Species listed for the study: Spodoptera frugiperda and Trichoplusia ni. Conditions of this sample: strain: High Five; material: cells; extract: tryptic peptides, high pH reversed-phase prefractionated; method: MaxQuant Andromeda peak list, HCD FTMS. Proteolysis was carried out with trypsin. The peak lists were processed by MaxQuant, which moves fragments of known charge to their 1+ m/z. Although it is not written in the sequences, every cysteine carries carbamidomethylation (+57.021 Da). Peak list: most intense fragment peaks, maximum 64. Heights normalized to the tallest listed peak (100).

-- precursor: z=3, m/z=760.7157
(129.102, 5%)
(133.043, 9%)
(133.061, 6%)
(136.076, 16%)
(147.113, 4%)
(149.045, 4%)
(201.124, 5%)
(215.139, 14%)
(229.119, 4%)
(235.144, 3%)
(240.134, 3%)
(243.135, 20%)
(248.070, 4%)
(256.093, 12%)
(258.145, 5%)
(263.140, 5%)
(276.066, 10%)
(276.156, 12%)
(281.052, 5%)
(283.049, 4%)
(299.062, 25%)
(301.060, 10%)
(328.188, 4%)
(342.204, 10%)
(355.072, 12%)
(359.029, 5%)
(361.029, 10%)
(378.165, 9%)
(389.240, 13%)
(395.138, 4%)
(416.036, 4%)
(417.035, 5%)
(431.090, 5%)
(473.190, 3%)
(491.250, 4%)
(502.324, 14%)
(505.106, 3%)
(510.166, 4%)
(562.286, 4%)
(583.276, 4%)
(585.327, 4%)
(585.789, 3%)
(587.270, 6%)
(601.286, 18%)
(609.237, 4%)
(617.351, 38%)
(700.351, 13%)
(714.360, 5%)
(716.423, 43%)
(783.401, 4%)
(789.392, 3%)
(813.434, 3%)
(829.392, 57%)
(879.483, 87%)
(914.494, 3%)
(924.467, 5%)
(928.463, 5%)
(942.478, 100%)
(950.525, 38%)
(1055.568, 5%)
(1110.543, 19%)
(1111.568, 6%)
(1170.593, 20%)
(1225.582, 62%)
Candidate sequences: {"LEVKDEDLIDCAYVDLLEK": "99%"}
Modified residues: only the fixed ones
Molecular formula: C100H162N22O36S
Mass error: +0.4 ppm
Matched intensity: 78%
Backbone bonds with an ion: 16 of 18
Organism: Trichoplusia ni
Neutral mass: 2279.125 Da
Stretches of unproven order: L1-E2, K4-D5
Fragment matches: 129.10 y1-H2O, 133.04 Imm-C(cam), 136.08 Imm-Y, 147.11 y1, 201.12 internal-EV-CO, 215.14 a2, 229.12 internal-EV, 235.14 internal-YV-CO, 243.14 b2, 248.07 internal-DC-CO, 258.15 y2-H2O, 263.14 internal-YV, 276.07 internal-DC, 276.16 y2, 328.19 internal-VDL, 342.20 b3, 378.17 internal-YVD, 389.24 y3, 395.14 internal-CAY, 473.19 internal-DEDL, 491.25 internal-YVDL, 502.32 y4, 510.17 internal-DCAY, 585.33 b5, 617.35 y5, 714.36 b6, 716.42 y6, 829.39 b7, 879.48 y7, 924.47 b8-H2O, 942.48 b8, 950.53 y8, 1055.57 b9, 1110.54 y9, 1170.59 b10, 1225.58 y10